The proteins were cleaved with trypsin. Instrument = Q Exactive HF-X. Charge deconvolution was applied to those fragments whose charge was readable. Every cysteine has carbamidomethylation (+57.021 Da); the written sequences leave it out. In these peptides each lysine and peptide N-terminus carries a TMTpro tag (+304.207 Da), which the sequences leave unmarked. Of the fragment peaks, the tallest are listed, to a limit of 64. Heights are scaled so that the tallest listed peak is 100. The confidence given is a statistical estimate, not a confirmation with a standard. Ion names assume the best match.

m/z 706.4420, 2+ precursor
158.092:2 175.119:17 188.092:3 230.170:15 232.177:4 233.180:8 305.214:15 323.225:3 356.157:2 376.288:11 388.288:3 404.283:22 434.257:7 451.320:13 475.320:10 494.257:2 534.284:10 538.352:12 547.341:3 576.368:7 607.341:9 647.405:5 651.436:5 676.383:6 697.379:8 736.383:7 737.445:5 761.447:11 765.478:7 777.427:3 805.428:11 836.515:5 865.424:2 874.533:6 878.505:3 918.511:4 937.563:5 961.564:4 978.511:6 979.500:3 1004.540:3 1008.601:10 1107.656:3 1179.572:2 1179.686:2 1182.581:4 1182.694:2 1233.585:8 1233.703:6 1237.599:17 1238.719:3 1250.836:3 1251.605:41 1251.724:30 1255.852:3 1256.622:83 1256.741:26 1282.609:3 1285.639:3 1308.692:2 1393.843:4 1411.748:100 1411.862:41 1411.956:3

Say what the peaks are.
451.32 y1+
538.35 y2+
651.44 y3+
765.48 y4+
836.52 y5+
937.56 y6+
1008.60 y7+
404.28 b1+
475.32 b2+
576.37 b3+
647.41 b4+
761.45 b5+
874.53 b6+
961.56 b7+
376.29 a1+
1411.86 p+
305.21 whole tag

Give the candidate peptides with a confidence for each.
VATANLSK (confidence 0.99)

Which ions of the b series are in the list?
b1, b2, b3, b4, b5, b6 and b7.

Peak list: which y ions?
y1, y2, y3, y4, y5, y6 and y7.

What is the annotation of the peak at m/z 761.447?
Ion b5+ is the peak at m/z 761.447: the first 5 residues (VATAN), charge 1+.

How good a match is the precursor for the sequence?
The error is +0.2 ppm relative to the theoretical m/z of 706.4419.